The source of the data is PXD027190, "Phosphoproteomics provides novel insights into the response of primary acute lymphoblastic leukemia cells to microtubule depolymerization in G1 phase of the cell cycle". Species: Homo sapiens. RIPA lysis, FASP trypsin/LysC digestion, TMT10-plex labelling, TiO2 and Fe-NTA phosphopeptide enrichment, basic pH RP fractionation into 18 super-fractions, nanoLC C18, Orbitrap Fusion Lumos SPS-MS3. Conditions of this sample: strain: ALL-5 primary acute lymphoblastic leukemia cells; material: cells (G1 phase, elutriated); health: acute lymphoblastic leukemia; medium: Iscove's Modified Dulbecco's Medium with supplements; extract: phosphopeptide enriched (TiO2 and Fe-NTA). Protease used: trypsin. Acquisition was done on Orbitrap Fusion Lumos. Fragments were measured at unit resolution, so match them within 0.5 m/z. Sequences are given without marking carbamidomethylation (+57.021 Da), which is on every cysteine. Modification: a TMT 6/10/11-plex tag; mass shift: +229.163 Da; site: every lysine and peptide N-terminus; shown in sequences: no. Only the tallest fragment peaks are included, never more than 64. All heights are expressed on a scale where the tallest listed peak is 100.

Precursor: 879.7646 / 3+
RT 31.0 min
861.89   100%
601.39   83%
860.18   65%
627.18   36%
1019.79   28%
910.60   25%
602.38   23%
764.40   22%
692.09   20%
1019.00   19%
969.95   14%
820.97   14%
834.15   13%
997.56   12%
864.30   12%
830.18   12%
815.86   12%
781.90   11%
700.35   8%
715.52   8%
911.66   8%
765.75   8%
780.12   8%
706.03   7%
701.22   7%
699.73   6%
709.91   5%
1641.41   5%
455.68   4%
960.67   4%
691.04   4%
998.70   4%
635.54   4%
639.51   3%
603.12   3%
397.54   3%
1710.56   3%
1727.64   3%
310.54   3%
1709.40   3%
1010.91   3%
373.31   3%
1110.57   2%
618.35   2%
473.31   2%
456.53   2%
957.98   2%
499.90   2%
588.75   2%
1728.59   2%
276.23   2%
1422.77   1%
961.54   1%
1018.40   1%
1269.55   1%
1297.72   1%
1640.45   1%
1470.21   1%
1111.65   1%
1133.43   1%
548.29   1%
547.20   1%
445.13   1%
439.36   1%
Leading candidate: QLM(+15.99)NQS(+79.97)QNEELSPLVPVETR
Chance of being right: 90%
Formula: C105[13C]4H183N29[15N]O41PS; Intensity explained: 50%; Bond coverage: 8 of 19; Neutral mass: 2636.272 Da
Assigned peaks: 455.68 -> y(8)(2+) | 601.39 -> y(5) | 602.38 -> y(5)+i | 618.35 -> b(3) | 700.35 -> y(6) | 715.52 -> b(10)-H3PO4(2+) | 764.40 -> b(10)(2+) | 815.86 -> b(12)-H3PO4(2+) | 820.97 -> b(11)(2+) | 860.18 -> b(5) | 864.30 -> b(12)(2+) or b(13)-H3PO4(2+) | 910.60 -> y(8) | 911.66 -> y(8)+i | 960.67 -> b(14)-H2O(2+) | 997.56 -> y(9) | 998.70 -> y(9)+i | 1019.00 -> b(15)(2+) or b(16)-H3PO4(2+) | 1110.57 -> y(10) | 1111.65 -> y(10)+i | 1269.55 -> b(8) | 1727.64 -> b(12) | 1728.59 -> b(12)+i